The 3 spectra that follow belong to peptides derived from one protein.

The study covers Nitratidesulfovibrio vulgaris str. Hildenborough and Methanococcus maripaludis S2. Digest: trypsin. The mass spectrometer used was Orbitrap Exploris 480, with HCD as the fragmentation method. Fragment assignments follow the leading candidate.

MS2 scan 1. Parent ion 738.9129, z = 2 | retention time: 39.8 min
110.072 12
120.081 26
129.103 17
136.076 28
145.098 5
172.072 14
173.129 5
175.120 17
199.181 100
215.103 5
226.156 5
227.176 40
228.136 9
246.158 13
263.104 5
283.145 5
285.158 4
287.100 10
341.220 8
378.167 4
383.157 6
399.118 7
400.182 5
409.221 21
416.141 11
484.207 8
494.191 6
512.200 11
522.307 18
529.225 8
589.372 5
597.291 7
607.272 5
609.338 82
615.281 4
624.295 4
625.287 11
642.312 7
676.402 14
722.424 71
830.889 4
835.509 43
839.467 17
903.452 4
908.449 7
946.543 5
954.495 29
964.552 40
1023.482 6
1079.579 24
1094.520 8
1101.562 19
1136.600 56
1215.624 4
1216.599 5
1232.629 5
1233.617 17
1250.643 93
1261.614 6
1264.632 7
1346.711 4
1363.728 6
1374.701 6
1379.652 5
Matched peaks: [(136.076, "imm. Y"), (172.072, "int. NG"), (175.120, "y1"), (199.181, "a2"), (227.176, "b2"), (228.136, "int. LN"), (246.158, "y2"), (285.158, "int. LNG"), (287.100, "int. NGD"), (341.220, "b3"), (400.182, "int. LNGD"), (409.221, "y3"), (416.141, "int. NGDE"), (522.307, "y4"), (609.338, "y5"), (625.287, "b6-NH3"), (642.312, "b6"), (722.424, "y6"), (835.509, "y7"), (946.543, "y8-H2O"), (964.552, "y8"), (1079.579, "y9"), (1136.600, "y10"), (1232.629, "y11-H2O"), (1233.617, "y11-NH3"), (1250.643, "y11"), (1346.711, "y12-NH3"), (1363.728, "y12")]
Rank 1: LLNGDELLSLYAR (prob. 99%)
Probable second peptide in the scan: VDYFDYSSLLTR (2+), giving b2 215.103, b3 378.167, y5 589.372, y6 676.402, y7 839.467, y8 954.495, y9 1101.562, y10 1264.632, y11 1379.652

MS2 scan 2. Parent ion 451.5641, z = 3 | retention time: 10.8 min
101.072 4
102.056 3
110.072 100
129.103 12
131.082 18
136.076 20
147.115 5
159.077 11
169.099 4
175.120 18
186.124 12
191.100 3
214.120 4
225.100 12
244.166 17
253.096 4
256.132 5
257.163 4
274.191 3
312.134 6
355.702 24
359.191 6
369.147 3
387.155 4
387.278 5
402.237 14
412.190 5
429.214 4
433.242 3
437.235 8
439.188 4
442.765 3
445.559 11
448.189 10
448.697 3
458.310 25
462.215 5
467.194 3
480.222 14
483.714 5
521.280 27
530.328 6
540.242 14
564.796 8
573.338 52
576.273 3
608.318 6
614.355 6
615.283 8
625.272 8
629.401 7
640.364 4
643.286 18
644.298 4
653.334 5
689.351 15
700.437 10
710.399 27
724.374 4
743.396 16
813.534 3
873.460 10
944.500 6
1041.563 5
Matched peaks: [(110.072, "imm. H"), (136.076, "imm. Y"), (169.099, "int. PA"), (175.120, "y1"), (225.100, "b2"), (253.096, "int. HD"), (256.132, "int. SPA"), (257.163, "y2-NH3"), (274.191, "y2"), (312.134, "b3"), (355.702, "y6++"), (387.278, "y3"), (437.235, "y7++"), (439.188, "b8-H2O++"), (445.559, "precursor-H2O+++"), (448.189, "b8++"), (458.310, "y4"), (462.215, "b5-H2O"), (480.222, "b5"), (483.714, "b9++"), (521.280, "y9++"), (564.796, "y10++"), (573.338, "y5"), (608.318, "y11++"), (625.272, "b6-H2O"), (643.286, "b6"), (710.399, "y6"), (873.460, "y7"), (944.500, "y8"), (1041.563, "y9")]
Rank 1: HSSPAYHDALVR (prob. 99%)

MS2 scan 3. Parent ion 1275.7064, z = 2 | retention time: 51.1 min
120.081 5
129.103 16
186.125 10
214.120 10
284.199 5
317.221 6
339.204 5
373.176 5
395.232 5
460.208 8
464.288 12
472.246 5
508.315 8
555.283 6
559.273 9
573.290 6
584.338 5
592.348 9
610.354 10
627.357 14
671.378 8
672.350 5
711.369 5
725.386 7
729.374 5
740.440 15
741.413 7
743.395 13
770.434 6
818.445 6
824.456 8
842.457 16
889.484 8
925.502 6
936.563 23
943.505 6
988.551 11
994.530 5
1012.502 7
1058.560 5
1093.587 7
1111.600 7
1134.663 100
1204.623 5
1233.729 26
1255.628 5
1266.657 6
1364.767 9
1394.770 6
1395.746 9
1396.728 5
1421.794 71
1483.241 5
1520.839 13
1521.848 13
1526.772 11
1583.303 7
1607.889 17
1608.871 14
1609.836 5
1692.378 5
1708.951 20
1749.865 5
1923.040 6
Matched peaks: [(120.081, "imm. F"), (129.103, "y1-H2O"), (284.199, "b3"), (317.221, "y3"), (373.176, "int. TGVD"), (395.232, "int. VPTP"), (464.288, "y4"), (508.315, "int. PTPVL"), (610.354, "b7-H2O"), (627.357, "y5"), (671.378, "int. PTPVLY"), (725.386, "b8-H2O"), (740.440, "y6"), (743.395, "b8"), (824.456, "b9-H2O"), (842.457, "b9"), (925.502, "b10-H2O"), (936.563, "y8"), (943.505, "b10"), (1111.600, "b12-H2O"), (1134.663, "y10"), (1233.729, "y11"), (1364.767, "y12"), (1421.794, "y13"), (1520.839, "y14"), (1521.848, "y14 iso1"), (1607.889, "y15"), (1708.951, "y16"), (1923.040, "y18")]
Rank 1: GLLSTGVDVTSVGMVPTPVLYFAVK (prob. 99%)

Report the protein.
Phosphomannomutase (DVU_0685, Q72E93, Nitratidesulfovibrio vulgaris).

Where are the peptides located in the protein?
HSSPAYHDALVR (54-65), GLLSTGVDVTSVGMVPTPVLYFAVK (66-90), LLNGDELLSLYAR (252-264).

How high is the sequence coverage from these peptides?
Residues covered: 50; residues in the protein: 453; coverage: 11%.